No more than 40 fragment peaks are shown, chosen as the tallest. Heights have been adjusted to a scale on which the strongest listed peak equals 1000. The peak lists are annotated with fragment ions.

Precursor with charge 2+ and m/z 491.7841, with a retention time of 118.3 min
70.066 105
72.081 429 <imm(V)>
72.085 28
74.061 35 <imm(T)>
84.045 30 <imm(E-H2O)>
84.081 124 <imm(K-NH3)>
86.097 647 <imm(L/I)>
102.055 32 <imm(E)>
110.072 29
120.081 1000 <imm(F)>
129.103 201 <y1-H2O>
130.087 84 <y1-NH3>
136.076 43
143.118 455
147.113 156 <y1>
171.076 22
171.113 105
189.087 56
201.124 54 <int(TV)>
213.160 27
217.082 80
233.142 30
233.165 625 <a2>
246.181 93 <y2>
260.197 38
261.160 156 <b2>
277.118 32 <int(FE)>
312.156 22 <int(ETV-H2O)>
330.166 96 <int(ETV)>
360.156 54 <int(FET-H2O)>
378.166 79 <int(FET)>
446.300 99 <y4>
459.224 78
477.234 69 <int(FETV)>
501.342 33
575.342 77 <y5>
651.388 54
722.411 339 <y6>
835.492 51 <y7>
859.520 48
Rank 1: FLFETVVK (99%)
Formula: C49H75N9O12; Calculated mass: 981.5535 Da; Precursor error: +0.1 ppm; Explained intensity: 79%; Backbone bonds with an ion: 6 of 7; Protein: Glucose-6-phosphate isomerase (pgi, P64194); Organism: Staphylococcus aureus; Observed mass: 981.554 Da

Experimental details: The sample is from Staphylococcus aureus. Sample conditions: material: cytoplasmic proteins; method: label-free nanoLC-MS/MS. Digestion of the proteins employed trypsin.